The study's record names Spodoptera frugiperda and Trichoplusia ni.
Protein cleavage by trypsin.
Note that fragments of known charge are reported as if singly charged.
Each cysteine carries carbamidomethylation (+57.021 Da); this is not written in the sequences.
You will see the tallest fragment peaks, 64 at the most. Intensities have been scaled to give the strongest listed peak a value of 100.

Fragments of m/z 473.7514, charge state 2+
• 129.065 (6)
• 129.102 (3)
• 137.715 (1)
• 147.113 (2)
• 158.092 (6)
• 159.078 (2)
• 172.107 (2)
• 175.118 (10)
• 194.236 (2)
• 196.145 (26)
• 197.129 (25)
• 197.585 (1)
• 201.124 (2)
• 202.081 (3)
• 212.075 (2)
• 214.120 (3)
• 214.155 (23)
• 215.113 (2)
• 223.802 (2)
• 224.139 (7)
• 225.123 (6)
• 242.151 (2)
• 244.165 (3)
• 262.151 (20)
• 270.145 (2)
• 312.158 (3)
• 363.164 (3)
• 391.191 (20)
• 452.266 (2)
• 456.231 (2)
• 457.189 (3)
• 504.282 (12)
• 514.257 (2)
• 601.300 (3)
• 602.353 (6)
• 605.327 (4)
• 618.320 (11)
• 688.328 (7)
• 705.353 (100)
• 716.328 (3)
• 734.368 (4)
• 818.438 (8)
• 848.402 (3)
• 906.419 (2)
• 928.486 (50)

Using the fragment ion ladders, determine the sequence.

Precursor at m/z 473.7514 and 2+, hence neutral mass 945.488 Da.

Take water plus a proton (19.018) as the start and read the y series from the C-terminus:
y1 175.118: +156.100 = R
y2 262.151: +87.033 = S
y3 391.191: +129.040 = E
y4 504.282: +113.091 = L/I
y5 618.320: +114.038 = N
y6 705.353: +87.033 = S
y7 818.438: +113.085 = L/I
End of the y ladder to MH+: 128.06 = Q

The match is QISNIESR (calculated mass 945.488 Da). Telling L from I takes more than these masses.

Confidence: 0.99
Peak identities: y6 at 705.353 | a2 at 214.155 | y2 at 262.151 | y3 at 391.191 | y4 at 504.282 | y5 at 618.320 | y1 at 175.118 | y7 at 818.438 | b2-18 at 224.139 | y6-17 at 688.328 | y1-17 at 158.092 | b2-17 at 225.123 | internal SN at 202.081 | y5-17 at 601.300 | b3-17 at 312.158 | b2 at 242.151 | internal IS at 201.124